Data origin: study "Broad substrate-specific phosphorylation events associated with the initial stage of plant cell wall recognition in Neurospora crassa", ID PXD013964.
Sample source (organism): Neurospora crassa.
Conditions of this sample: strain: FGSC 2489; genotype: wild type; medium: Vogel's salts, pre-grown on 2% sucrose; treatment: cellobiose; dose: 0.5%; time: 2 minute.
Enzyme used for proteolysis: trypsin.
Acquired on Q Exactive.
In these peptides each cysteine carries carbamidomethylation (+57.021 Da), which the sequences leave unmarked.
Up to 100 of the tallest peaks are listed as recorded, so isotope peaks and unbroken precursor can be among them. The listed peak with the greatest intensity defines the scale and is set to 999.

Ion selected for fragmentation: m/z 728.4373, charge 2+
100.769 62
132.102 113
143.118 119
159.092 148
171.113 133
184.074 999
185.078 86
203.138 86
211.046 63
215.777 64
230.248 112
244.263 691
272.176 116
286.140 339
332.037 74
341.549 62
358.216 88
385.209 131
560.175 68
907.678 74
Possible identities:
  GLDVVIMLIWIAL 90%
Monoisotopic mass: 1454.8571 Da
Precursor mass error: +2.0 ppm
Matched intensity: 32%
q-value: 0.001
Taxon: Neurospora crassa
Neutral mass: 1454.860 Da
Interpreted peaks:
- y1, 132.102
- a2, 143.118
- imm W, 159.092
- b2, 171.113
- y2, 203.138
- b3, 286.140
- internal IML, 358.216
- b4, 385.209